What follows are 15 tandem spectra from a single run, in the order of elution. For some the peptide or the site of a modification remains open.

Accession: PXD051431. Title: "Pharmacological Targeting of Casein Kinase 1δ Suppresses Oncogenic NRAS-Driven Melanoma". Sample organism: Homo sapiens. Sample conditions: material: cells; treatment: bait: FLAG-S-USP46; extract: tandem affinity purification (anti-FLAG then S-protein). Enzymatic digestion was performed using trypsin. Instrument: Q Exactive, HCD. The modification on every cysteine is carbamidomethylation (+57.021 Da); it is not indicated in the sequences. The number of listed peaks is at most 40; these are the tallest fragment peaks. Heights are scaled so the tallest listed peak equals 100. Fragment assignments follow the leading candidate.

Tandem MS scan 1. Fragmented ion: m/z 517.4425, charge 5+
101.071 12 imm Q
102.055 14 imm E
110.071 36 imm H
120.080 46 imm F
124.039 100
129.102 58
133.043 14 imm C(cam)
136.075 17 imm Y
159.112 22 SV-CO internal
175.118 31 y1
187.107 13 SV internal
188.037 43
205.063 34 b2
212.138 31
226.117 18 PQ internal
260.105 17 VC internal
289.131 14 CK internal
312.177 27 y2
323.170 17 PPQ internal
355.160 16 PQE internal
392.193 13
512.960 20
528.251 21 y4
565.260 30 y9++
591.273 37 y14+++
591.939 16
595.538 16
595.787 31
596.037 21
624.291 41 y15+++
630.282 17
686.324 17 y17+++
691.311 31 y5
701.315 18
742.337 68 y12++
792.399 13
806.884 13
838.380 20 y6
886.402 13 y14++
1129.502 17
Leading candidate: GM(+15.99)PPQSVVCKPQEPGHFYSEHR
Assignment confidence: 99%
Other contenders: -
PTMs: oxidation on M2
Chemical formula: C112H167N33O34S2
Error: -1.3 ppm
Bonds covered: 11 of 21

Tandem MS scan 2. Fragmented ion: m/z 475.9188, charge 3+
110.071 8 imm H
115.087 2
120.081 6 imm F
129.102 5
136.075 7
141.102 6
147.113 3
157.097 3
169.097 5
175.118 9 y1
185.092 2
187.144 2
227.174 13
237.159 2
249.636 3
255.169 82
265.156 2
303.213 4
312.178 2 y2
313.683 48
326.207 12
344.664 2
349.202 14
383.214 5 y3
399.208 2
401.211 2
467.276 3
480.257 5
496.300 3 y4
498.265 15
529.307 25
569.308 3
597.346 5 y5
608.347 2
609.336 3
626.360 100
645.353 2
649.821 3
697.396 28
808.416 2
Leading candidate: FAHCTVLTIAHR
Assignment confidence: 90%
Other contenders: -
PTMs: only the fixed ones
Chemical formula: C63H100N20O16S
Error: -0.1 ppm
Bonds covered: 5 of 11

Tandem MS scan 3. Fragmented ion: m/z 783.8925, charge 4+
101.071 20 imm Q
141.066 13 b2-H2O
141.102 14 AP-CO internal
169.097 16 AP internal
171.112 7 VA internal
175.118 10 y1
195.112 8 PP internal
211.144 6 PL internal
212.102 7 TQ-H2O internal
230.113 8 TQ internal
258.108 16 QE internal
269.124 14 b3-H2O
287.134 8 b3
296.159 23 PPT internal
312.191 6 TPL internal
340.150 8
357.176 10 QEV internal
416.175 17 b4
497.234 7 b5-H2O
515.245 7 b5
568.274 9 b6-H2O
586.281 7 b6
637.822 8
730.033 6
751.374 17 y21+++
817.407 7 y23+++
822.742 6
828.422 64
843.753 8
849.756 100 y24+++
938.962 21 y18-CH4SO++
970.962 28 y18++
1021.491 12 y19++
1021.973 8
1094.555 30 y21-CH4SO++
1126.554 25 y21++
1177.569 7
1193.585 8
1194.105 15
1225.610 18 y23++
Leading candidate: GTQEVAPPTPLTPTSHTANTSPRPVSGM(+15.99)ER
Assignment confidence: 90%
Other contenders: -
PTMs: oxidation on M28
Chemical formula: C131H214N40O47S
Error: +3.3 ppm
Bonds covered: 9 of 29

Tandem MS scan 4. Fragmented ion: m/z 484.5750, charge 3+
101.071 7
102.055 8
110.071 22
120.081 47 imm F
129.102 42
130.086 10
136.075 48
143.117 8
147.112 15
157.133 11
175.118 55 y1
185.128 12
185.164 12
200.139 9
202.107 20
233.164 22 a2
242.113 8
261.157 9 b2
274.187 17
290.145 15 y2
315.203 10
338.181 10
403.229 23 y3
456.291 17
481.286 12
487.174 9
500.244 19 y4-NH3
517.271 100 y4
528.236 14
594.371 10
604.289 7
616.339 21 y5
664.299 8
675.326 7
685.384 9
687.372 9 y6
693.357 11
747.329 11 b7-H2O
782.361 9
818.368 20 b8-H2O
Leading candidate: LFNTSSDAVNLDR
Assignment confidence: 99%
Other contenders: -
PTMs: none
Chemical formula: C61H98N18O23
Error: -1.4 ppm
Bonds covered: 7 of 12

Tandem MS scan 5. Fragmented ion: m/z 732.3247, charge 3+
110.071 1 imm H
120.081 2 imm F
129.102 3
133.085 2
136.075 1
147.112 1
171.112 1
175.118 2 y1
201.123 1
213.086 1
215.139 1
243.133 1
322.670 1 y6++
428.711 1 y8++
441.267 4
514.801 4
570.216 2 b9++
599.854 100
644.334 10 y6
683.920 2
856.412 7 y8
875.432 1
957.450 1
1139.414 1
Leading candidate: AEM(+15.99)HCFSIM(+15.99)VTPDPSTPSR
Assignment confidence: 90%
Other contenders: -
PTMs: oxidation on M3 and oxidation on M9
Chemical formula: C91H143N25O32S3
Error: +1.3 ppm
Bonds covered: 4 of 18

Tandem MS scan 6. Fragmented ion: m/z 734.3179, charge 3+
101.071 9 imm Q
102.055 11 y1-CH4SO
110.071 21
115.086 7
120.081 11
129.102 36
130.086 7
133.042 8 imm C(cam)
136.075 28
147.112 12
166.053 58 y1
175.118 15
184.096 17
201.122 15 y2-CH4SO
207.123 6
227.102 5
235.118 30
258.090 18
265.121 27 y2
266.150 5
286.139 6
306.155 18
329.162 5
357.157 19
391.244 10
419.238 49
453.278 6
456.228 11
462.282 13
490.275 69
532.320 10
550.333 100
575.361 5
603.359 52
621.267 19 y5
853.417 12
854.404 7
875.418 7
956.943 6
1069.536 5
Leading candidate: KLNSSDDGTQGCM(+15.99)GLPCVVM(+15.99)
Assignment confidence: 60%
Other contenders: none of these (40%)

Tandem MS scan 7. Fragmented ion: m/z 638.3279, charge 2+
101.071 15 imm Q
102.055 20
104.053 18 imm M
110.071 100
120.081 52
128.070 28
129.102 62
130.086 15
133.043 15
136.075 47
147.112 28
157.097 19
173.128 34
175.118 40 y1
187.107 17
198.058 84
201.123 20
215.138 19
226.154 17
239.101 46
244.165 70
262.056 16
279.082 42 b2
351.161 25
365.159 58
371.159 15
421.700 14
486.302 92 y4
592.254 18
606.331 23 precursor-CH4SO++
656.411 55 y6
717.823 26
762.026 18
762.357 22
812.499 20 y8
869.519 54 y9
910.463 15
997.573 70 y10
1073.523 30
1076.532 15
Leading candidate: MM(+15.99)QGGVGIPTIR
Assignment confidence: 80%
Other contenders: M(+15.99)MQGGVGIPTIR (20%)

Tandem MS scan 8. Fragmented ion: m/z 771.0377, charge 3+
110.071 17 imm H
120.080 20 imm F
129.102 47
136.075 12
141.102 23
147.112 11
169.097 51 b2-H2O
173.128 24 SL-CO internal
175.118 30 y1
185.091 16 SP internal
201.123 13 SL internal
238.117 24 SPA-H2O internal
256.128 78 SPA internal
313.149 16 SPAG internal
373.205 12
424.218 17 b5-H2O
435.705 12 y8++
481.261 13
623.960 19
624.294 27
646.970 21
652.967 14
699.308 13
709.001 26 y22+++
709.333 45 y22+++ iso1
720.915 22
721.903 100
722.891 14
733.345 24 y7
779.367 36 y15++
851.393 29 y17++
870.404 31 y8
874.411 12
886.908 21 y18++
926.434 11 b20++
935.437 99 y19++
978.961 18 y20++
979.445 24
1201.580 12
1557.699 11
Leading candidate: VSPASPAGSPSADFAVHGESLGDR
Assignment confidence: 90%
Other contenders: -
PTMs: none
Chemical formula: C98H151N29O36
Error: +1.6 ppm
Bonds covered: 10 of 23

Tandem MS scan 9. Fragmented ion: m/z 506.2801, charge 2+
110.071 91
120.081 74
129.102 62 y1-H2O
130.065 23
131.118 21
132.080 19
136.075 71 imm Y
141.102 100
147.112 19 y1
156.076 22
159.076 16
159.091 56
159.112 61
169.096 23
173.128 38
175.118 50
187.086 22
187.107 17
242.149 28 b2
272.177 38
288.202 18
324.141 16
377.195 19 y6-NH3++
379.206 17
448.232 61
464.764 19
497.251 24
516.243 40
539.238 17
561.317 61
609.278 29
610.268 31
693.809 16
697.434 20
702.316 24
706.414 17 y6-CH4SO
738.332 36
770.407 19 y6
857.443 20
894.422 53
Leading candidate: LQLSLYM(+15.99)K
Assignment confidence: 90%
Other contenders: -
PTMs: oxidation on M7
Chemical formula: C46H78N10O13S
Error: -1.4 ppm
Bonds covered: 2 of 7
Apparently also in the isolation window: LWADHGVQACFGR [z=3] - y1 175.118, y3 379.206, y4 539.238, y6 738.332, y8 894.422

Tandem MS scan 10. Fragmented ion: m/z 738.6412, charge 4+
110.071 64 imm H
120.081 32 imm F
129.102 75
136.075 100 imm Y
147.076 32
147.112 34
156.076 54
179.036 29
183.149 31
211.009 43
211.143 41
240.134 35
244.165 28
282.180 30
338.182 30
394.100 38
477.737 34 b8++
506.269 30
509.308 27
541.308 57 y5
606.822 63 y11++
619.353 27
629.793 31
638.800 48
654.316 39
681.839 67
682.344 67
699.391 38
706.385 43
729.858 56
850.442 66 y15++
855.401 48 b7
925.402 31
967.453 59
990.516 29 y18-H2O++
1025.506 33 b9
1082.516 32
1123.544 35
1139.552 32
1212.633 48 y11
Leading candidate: HNLITEM(+15.99)VALNPDFKPPADYKPPATR
Assignment confidence: 60%
Other contenders: none of these (40%)

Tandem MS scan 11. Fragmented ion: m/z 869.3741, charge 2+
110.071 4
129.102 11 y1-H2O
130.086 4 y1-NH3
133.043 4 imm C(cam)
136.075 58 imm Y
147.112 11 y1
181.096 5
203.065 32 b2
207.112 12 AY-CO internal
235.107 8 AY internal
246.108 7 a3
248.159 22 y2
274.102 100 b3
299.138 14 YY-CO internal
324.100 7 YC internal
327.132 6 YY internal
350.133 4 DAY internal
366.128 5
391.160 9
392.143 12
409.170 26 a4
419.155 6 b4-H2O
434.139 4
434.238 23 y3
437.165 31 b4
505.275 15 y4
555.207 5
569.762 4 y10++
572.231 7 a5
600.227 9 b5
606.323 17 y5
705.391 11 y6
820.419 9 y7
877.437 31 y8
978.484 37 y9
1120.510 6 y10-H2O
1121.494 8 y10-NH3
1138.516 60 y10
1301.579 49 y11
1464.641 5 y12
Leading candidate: SDAYYCTGDVTAWTK
Assignment confidence: 99%
Other contenders: -
PTMs: only the fixed ones
Chemical formula: C76H108N18O27S
Error: -0.9 ppm
Bonds covered: 13 of 14

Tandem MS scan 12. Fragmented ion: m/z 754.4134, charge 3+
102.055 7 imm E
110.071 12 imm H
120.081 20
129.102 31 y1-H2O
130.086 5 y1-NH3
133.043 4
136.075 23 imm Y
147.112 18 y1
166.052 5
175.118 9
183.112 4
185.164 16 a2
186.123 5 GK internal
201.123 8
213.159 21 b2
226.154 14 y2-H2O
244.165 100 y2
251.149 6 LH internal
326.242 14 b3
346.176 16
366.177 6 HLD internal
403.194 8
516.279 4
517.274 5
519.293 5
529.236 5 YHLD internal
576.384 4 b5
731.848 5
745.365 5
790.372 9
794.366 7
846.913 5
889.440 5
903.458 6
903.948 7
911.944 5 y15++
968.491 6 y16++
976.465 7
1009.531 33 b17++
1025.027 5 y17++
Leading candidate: VLLLHLEEGKDLEYHLDPK
Assignment confidence: 90%
Other contenders: -
PTMs: none
Chemical formula: C104H165N25O31
Error: +3.6 ppm
Bonds covered: 6 of 18

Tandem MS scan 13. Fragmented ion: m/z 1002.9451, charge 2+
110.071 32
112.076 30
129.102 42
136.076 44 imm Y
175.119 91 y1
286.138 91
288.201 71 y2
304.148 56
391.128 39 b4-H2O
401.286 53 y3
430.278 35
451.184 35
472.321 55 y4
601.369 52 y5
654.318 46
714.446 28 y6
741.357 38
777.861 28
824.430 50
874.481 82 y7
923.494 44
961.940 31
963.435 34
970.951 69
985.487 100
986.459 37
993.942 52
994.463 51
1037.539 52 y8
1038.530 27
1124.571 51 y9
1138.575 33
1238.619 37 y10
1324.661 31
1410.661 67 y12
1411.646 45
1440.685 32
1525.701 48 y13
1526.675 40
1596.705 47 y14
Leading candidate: SSSM(+15.99)ADGDNSYCLEAIIR
Assignment confidence: 90%
Other contenders: -
PTMs: oxidation on M4
Chemical formula: C80H129N23O33S2
Error: +9.6 ppm
Bonds covered: 13 of 17

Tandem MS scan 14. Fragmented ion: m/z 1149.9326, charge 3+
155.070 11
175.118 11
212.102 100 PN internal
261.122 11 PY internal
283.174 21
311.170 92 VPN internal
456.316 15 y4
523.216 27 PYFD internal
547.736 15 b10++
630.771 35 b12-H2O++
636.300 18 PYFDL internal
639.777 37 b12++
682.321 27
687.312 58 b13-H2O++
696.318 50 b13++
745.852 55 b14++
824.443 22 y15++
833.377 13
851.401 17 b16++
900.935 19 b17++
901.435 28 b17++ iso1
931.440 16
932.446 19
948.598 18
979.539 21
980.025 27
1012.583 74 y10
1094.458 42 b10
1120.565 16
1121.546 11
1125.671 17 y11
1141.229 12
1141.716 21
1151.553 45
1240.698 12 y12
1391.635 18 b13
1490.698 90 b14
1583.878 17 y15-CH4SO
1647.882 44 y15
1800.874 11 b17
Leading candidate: (-17.03)-QGPPHINHDDPSLVPNVPYFDLPAGLM(+15.99)APLVK
Assignment confidence: 90%
Other contenders: -
PTMs: cyclisation to pyroglutamate on the N-terminus and oxidation on M27
Chemical formula: C159H239N39O45S
Error: +12.4 ppm
Bonds covered: 10 of 31

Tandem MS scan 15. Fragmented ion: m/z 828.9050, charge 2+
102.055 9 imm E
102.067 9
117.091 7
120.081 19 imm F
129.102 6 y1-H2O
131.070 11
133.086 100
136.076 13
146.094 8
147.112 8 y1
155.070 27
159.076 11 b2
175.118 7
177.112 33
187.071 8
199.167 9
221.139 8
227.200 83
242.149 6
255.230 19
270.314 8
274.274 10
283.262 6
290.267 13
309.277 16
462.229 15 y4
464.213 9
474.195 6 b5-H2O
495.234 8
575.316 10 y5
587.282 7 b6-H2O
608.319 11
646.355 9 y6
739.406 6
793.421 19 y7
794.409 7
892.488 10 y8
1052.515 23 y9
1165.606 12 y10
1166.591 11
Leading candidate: TGEGFLCVFAINNSK
Assignment confidence: 99%
Other contenders: -
PTMs: only the fixed ones
Chemical formula: C73H113N19O23S
Error: -1.4 ppm
Bonds covered: 9 of 14